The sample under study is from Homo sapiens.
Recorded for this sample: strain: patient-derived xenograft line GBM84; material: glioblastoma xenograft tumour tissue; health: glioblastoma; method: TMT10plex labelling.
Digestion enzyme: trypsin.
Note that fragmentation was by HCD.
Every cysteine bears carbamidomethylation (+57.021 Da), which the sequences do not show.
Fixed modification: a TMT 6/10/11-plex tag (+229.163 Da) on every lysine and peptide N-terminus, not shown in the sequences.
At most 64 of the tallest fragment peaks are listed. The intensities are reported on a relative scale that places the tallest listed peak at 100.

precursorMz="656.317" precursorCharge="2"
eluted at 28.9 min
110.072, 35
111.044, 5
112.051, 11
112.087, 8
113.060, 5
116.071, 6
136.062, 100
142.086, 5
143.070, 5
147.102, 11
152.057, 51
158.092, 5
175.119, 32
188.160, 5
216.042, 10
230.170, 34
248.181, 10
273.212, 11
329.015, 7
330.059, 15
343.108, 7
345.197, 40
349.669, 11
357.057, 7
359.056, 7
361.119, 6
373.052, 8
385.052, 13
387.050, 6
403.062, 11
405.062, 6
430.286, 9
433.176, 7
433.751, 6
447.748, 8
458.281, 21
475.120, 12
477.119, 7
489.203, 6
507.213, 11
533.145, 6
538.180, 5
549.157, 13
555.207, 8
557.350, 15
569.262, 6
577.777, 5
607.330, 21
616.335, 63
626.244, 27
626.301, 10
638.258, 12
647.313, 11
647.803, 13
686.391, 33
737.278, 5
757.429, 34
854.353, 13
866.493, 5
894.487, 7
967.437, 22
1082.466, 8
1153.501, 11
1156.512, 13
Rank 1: DIVEAHY(ph)R
Chance of being right: 99%
Mods: phosphorylation on Y7; Calculated mass: 1310.6223 Da; Matched intensity: 45%; Cleavages seen: 7 of 7; Protein: Glutamine synthetase (GLUL, P15104); Protein positions: 174-181; Protein's organism: Homo sapiens; Observed mass: 1310.619 Da; Order not shown by the fragments: none
Fragment annotation: 175.119 -> y1, 555.207 -> y3, 626.244 -> y4, 854.353 -> y6, 967.437 -> y7, 345.197 -> b1, 458.281 -> b2, 557.350 -> b3, 686.391 -> b4, 757.429 -> b5, 894.487 -> b6, 447.748 -> b6++, 569.262 -> b7++, 158.092 -> y1-NH3, 538.180 -> y3-NH3, 737.278 -> y5-H2O, 430.286 -> a2, 866.493 -> a6, 607.330 -> p-H3PO4++, 647.313 -> p-H2O++, 647.803 -> p-NH3++, 110.072 -> H immonium, 112.087 -> R-NH3 immonium, 216.042 -> Y(ph) immonium, 230.170 -> cleaved tag